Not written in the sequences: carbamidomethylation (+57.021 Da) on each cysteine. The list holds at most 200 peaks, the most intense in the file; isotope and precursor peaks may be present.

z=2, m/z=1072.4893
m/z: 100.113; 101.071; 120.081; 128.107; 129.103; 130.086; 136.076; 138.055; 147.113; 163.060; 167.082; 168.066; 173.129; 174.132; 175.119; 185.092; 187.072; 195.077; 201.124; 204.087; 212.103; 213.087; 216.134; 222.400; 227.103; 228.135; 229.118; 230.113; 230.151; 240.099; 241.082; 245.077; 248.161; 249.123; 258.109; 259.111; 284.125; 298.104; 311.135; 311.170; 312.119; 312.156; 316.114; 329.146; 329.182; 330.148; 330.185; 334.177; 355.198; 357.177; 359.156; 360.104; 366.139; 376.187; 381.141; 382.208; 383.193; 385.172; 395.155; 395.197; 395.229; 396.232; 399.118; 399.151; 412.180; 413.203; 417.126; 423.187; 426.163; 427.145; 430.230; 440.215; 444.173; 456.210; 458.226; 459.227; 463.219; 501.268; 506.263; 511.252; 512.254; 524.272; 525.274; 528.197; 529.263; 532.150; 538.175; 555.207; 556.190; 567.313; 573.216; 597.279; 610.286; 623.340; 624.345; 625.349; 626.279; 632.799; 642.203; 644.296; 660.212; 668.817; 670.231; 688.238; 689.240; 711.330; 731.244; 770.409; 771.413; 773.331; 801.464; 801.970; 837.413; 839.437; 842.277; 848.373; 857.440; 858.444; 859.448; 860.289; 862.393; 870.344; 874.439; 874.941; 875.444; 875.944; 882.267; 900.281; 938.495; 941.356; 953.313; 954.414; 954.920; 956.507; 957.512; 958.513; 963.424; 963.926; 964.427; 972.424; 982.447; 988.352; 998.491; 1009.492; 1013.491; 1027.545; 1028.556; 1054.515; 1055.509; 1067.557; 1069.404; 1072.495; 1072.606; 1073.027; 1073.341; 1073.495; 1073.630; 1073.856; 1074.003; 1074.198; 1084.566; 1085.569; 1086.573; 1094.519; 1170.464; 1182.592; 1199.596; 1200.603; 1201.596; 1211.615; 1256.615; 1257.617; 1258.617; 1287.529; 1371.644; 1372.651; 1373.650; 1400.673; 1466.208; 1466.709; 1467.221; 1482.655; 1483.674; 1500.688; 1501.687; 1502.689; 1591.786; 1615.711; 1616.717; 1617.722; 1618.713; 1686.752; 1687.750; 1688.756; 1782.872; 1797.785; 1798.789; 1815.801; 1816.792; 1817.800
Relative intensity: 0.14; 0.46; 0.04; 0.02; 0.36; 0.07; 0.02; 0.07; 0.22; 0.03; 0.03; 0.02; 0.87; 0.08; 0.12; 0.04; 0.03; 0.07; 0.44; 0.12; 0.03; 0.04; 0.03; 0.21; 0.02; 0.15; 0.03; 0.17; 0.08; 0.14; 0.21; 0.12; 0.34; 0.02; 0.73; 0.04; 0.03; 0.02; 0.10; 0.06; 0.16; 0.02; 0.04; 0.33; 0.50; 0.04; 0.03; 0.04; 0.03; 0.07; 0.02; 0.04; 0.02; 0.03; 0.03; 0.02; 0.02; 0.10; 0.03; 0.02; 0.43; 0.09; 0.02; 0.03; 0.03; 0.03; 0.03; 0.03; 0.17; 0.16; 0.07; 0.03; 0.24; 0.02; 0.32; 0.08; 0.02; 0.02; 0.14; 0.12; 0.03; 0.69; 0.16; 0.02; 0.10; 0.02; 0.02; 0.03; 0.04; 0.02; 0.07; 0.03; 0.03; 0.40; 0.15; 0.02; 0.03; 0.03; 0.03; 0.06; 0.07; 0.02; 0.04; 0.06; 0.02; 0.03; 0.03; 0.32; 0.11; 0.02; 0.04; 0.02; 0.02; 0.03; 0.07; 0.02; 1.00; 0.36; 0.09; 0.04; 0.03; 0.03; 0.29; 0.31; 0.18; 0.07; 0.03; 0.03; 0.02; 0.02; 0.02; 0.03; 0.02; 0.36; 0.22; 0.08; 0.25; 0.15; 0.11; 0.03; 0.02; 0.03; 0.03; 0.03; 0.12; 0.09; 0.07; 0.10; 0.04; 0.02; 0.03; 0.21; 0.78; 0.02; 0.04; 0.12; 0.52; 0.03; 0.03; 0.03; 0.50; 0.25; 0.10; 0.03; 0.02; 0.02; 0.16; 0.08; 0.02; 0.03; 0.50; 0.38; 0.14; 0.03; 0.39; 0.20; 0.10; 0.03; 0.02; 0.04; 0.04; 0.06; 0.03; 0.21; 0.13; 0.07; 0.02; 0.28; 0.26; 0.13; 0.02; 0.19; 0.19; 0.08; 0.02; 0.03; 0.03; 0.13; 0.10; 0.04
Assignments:
  101.07 imm(Q)
  120.08 imm(F)
  129.10 y1-H2O
  130.09 y1-NH3
  147.11 y1
  173.13 a2
  174.13 a2 isotope
  187.07 int AD
  201.12 b2
  228.14 int VQ
  229.12 int VE
  230.11 int QE-CO
  230.15 y2-H2O
  240.10 int QE-H2O
  245.08 int DE
  248.16 y2
  249.12 int FT
  258.11 int QE
  259.11 int QE isotope
  298.10 int EAD-H2O
  311.14 int QEA-H2O
  311.17 b3-H2O
  312.16 b3-NH3
  316.11 int EAD
  329.15 int QEA
  329.18 b3
  330.15 int QEA isotope
  330.19 b3 isotope
  334.18 int VSF
  357.18 int VQE
  360.10 int DED
  376.19 int FVE
  395.23 y3
  396.23 y3 isotope
  417.13 int DEDG
  430.23 a4
  440.22 b4-H2O
  444.17 int QEAD
  458.23 b4
  459.23 b4 isotope
  463.22 int SFVE
  501.27 a5
  506.26 y4-H2O
  511.25 b5-H2O
  512.25 b5-H2O isotope
  524.27 y4
  525.27 y4 isotope
  529.26 b5
  623.34 y5
  624.35 y5 isotope
  625.35 y5 2nd isotope
  626.28 b6-H2O
  644.30 b6
  770.41 y6
  771.41 y6 isotope
  773.33 b7
  839.44 y7-H2O
  857.44 y7
  858.44 y7 isotope
  859.45 y7 2nd isotope
  870.34 b8-H2O
  938.50 y8-H2O
  956.51 y8
  957.51 y8 isotope
  958.51 y8 2nd isotope
  963.42 y18-H2O(2+)
  963.93 y18-H2O(2+) isotope
  964.43 y18-H2O(2+) 2nd isotope
  972.42 y18(2+)
  1027.55 y9
  1028.56 y9 isotope
  1072.50 p(2+)
  1084.57 y10
  1085.57 y10 isotope
  1086.57 y10 2nd isotope
  1170.46 b12-H2O
  1199.60 y11
  1200.60 y11 isotope
  1256.62 y12
  1257.62 y12 isotope
  1258.62 y12 2nd isotope
  1287.53 b13
  1371.64 y13
  1372.65 y13 isotope
  1373.65 y13 2nd isotope
  1500.69 y14
  1501.69 y14 isotope
  1502.69 y14 2nd isotope
  1615.71 y15
  1616.72 y15 isotope
  1617.72 y15 2nd isotope
  1618.71 y15 3rd isotope
  1686.75 y16
  1687.75 y16 isotope
  1688.76 y16 2nd isotope
  1797.79 y17-H2O
  1798.79 y17-H2O isotope
  1815.80 y17
  1816.79 y17 isotope
  1817.80 y17 2nd isotope
Candidate: TVQEADEDGDGAVSFVEFTK, 99%
Modifications: none
Calculated mass: 2142.9593 Da
Error: +2.2 ppm
Matched intensity: 73%
From protein: Calcineurin B homologous protein 2 (CHP2, O43745)
Protein's organism: Homo sapiens
Precursor neutral mass: 2142.964 Da

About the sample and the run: The sample derives from Homo sapiens. Sample conditions: material: bladder tissue; method: LC-MS/MS, Q Exactive HF. Enzyme used for proteolysis: trypsin. The fragments were produced by HCD.